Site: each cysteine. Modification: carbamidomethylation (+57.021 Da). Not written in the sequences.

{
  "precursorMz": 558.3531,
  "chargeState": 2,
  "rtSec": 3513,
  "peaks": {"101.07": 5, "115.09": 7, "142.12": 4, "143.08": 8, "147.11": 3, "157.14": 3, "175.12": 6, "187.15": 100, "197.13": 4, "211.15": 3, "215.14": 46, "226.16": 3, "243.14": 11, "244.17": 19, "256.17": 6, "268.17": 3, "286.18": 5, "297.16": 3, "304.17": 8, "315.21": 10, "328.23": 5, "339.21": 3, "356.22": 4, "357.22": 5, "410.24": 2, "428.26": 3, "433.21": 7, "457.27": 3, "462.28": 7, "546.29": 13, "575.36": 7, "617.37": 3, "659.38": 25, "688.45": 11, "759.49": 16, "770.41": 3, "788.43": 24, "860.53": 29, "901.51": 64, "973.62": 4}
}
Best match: AAITALLFAPK [0.99]
Molecular formula: C54H90N12O13
Stretches of unproven order: none
Fragment matches:
115.09 a2
143.08 b2
147.11 y1
226.16 y2-H2O
244.17 y2
256.17 b3
268.17 internal AIT-H2O
286.18 internal AIT
315.21 y3
339.21 b4-H2O
357.22 b4
410.24 b5-H2O
428.26 b5
462.28 y4
575.36 y5
688.45 y6
759.49 y7
860.53 y8
973.62 y9

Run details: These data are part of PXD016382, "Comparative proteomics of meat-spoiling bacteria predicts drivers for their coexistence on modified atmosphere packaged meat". Sample details: material: bacterial cells; medium: meat simulation medium; time: exponential growth phase. The peptides result from digestion with trypsin. Mass spectrometer Q Exactive HF-X, fragmentation HCD.